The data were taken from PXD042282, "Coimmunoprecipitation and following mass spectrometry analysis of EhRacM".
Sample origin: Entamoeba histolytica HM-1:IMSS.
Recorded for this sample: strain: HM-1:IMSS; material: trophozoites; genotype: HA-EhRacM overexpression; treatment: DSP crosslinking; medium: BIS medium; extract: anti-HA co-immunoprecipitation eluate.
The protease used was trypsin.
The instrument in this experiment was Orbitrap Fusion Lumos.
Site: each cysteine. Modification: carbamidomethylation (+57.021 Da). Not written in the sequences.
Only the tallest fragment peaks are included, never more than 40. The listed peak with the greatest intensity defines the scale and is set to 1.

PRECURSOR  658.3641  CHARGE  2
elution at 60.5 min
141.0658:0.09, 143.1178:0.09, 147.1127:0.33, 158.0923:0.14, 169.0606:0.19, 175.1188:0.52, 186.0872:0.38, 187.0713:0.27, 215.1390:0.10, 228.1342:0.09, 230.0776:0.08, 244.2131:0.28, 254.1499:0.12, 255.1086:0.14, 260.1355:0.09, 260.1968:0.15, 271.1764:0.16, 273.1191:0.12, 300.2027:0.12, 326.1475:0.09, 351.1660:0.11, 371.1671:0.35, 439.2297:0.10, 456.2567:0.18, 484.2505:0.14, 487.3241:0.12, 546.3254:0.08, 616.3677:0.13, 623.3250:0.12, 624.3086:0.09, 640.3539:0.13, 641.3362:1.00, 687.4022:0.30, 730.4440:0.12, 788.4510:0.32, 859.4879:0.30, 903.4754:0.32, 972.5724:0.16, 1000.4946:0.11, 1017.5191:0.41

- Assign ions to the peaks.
    186.0872 b2
  147.1127 y1
  859.4879 y8
  169.0606 b2-NH3
  972.5724 y9
  255.1086 b3-H2O
  158.0923 a2
  730.4440 y7
  273.1191 b3
  439.2297 b5-H2O
  326.1475 b4-H2O
  546.3254 y5

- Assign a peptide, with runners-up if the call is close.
  ANSAIEAINTIAK
Reliability: firm
Further peaks fit a co-eluting peptide: EGLNDTAENLLK, charge 2, m/z 658.84; its peaks: b2 187.0713, y2 260.1968, y4 487.3241, y5 616.3677, y6 687.4022, y7 788.4510, y8 903.4754, y9 1017.5191